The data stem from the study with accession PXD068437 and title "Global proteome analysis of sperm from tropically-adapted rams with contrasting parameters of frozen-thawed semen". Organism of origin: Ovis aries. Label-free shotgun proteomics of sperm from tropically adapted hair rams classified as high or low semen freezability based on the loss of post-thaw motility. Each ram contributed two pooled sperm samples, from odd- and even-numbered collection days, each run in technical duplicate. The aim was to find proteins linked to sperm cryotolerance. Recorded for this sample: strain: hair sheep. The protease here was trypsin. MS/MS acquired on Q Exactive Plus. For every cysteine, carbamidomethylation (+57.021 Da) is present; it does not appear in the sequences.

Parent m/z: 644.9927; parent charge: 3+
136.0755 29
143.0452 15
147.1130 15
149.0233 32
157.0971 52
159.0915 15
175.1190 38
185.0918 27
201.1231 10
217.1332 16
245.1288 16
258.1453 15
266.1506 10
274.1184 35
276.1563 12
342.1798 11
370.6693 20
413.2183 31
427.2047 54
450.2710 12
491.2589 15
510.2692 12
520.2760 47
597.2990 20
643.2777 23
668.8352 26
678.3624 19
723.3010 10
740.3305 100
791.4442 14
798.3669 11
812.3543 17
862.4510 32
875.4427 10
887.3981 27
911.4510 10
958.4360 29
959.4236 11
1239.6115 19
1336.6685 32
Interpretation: SPPPFAPPALAFPTDHDR
Probability: 99%
Elemental formula: C90H129N23O25; Monoisotopic mass: 1931.9530 Da; Precursor error: +1.7 ppm; Intensity explained: 65%; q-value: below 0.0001
Assignments: 175.12 y1; 427.20 y3; 643.28 y5; 740.33 y6; 370.67 y6^2+; 887.40 y7; 958.44 y8; 1239.61 y11; 1336.67 y12; 668.84 y12^2+; 185.09 b2; 597.30 b6; 862.45 b9; 723.30 y6-NH3; 157.10 a2; 217.13 int PF-CO; 245.13 int PF; 266.15 int APP; 342.18 int PPF; 413.22 int PPFA; 450.27 int PPALA; 510.27 int PPPFA